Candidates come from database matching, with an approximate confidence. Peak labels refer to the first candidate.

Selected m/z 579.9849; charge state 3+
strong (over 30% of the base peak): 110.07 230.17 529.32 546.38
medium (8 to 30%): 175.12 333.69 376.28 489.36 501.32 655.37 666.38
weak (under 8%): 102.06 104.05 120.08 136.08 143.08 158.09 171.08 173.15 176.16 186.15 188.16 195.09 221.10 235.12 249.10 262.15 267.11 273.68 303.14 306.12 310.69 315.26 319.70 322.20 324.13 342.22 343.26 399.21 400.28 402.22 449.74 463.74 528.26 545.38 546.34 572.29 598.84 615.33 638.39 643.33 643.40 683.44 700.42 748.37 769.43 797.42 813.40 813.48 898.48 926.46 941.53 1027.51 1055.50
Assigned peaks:
376.28: y1 +K[TMT6plex]
489.36: y2 +I
546.38: y3 +G
683.44: y4 +H
342.22: y4(2+)
941.53: y6 +EE
343.26: b1 +[TMT6plex]-I
400.28: b2 +G
529.32: b3 +E
666.38: b4 +H
333.69: b4(2+)
797.42: b5 +M
399.21: b5(2+)
926.46: b6 +E
463.74: b6(2+)
1055.50: b7 +E
528.26: b7(2+)
315.26: a1
501.32: a3
638.39: a4
769.43: a5
1027.51: a7
195.09: int. HG
249.10: int. EH-H2O
267.11: int. EH
306.12: int. GEH-H2O
324.13: int. GEH
102.06: imm(E)
104.05: imm(M)
110.07: imm(H)
230.17: tag ion
Candidate: [TMT6plex]-IGEHMEEHGIK[TMT6plex]
Posterior probability: 99%
Monoisotopic mass: 1736.9285 Da
Precursor mass error: +2.5 ppm
Explained intensity: 78%
Cleavages seen: 10 of 10
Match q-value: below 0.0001
Precursor neutral mass: 1736.933 Da
Order not fixed by the main ion series: none

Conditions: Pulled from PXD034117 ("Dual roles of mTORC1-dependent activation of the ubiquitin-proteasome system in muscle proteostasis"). Taxon: Mus musculus. Experimental condition: material: skeletal muscle. The protease here was trypsin. The peptides were measured on Q Exactive HF.